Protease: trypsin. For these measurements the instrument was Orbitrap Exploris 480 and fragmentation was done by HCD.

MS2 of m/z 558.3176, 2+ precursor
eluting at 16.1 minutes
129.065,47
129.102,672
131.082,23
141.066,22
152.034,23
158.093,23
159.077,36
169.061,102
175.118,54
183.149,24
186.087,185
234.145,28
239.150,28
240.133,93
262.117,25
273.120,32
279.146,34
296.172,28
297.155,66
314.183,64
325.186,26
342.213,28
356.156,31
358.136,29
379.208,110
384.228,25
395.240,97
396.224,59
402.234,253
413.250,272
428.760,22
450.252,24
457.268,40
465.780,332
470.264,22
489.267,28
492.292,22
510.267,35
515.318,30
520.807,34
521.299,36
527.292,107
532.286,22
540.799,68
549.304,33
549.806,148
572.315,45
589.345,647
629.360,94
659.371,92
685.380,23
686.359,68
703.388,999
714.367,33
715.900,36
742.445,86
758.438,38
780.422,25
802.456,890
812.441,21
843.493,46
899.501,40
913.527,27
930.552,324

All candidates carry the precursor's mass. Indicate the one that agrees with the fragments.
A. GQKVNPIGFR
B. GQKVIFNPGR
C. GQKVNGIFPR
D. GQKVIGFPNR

Selected: A, GQKVNPIGFR. Matched b and y ions per candidate: 12 for A, 8 for B, 10 for C and 8 for D.

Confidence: very strong
Labelled peaks: 703.388 y6+; 802.456 y7+; 589.345 y5+; 465.780 y8++; 930.552 y8+; 413.250 b4+; 186.087 b2+; 549.806 precursor-NH3++; 379.208 y3+; 527.292 b5+; 169.061 b2-NH3+; 395.240 b4-H2O+; 686.359 y6-NH3+; 297.155 b3-NH3+; 314.183 b3+; 396.224 b4-NH3+; 175.118 y1+; 572.315 y5-NH3+; 457.268 y8-NH3++; 521.299 y9-NH3++; 510.267 b5-NH3+; 296.172 b3-H2O+; 342.213 int KVN; 913.527 y8-NH3+; 325.186 int NPI; 158.093 a2+; 492.292 y4+
Likely co-fragmented peptide: TGNTINIPASK [z=2] - 159.077 b2+; 234.145 y2+; 273.120 b3+; 402.234 y4+; 515.318 y5+; 629.360 y6+; 742.445 y7+; 843.493 y8+